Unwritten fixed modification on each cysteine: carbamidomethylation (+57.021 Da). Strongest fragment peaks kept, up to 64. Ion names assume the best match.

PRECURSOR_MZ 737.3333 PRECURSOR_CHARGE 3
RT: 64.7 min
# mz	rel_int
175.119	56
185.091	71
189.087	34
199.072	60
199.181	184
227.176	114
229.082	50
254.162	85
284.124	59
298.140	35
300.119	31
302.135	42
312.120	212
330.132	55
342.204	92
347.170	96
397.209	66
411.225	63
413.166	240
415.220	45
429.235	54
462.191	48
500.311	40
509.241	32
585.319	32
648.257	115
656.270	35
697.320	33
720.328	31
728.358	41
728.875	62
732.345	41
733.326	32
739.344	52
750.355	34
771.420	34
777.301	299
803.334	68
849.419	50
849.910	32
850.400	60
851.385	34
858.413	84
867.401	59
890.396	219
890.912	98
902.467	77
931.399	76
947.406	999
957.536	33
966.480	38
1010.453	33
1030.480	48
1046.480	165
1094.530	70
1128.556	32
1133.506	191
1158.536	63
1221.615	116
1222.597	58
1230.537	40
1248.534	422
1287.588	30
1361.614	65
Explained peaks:
* 509.241 = y4
* 656.270 = y5 +M[+15.9949]
* 803.334 = y6 +F
* 931.399 = y7 +Q
* 1030.480 = y8 +V
* 1158.536 = y10 +GA
* 890.396 = y17++
* 229.082 = b2 +[+42.0106]-AD
* 330.132 = b3 +T
* 739.344 = y6-CH4SO
* 867.401 = y7-CH4SO
* 1094.530 = y10-CH4SO
* 858.413 = y17-CH4SO++
* 312.120 = b3-H2O
* 413.166 = b4-H2O
* 302.135 = a3
Potential peptides:
1) [+42.0106]-ADTTPNGPQGAGAVQFM[+15.9949]M[+15.9949]TNK (confidence 90%)
Formula: C91H144N26O34S2 | Cleavages seen: 9 of 20 | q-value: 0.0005 | Organism: Homo sapiens

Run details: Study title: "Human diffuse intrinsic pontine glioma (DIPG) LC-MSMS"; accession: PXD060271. The sample derives from Homo sapiens. Sample conditions: material: cells; extract: anti-Flag immunoprecipitation. Proteins were cut into peptides with trypsin. Mass spectrometer: Q Exactive HF. Fragmentation method: HCD.